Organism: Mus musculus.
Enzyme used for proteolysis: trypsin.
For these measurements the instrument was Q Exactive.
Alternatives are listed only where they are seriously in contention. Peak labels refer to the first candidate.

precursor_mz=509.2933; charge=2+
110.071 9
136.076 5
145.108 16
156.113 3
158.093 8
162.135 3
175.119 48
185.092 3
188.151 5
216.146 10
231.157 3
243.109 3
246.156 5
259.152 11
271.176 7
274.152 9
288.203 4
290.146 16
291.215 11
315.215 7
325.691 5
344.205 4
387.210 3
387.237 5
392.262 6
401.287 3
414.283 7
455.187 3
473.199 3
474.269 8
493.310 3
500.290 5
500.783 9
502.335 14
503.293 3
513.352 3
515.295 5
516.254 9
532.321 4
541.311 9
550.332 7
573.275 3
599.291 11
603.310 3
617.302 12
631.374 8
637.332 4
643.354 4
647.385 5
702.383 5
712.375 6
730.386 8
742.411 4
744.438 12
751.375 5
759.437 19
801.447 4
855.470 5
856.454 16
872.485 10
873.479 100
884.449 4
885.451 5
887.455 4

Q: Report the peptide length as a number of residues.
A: It has 7 residues.

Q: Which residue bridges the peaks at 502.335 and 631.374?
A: With a residue mass of 129.043, glutamate (E) matches the gap of 129.039.

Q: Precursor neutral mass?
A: In daltons, 1016.572, from (m/z − 1.00728) × 2.

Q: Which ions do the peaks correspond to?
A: y1 +R at 175.119 | y2 +L at 288.203 | y3 +L at 401.287 | y4 +T at 502.335 | y5 +E at 631.374 | y6 +Q at 759.437 | b1 +[+144.1021]-N at 259.152 | b2 +Q at 387.210 | b3 +E at 516.254 | b4 +T at 617.302 | b5 +L at 730.386 | y1-17 at 158.093 | y2-17 at 271.176 | y6-17 at 742.411 | b4-18 at 599.291 | b5-18 at 712.375 | a1 at 231.157 | prec-18(2+) at 500.290 | prec-17(2+) at 500.783 | tag ion at 145.108

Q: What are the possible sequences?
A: [+144.1021]-NQETLLR, very strong, 99%

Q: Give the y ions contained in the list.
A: y1, y2, y3, y4, y5 and y6.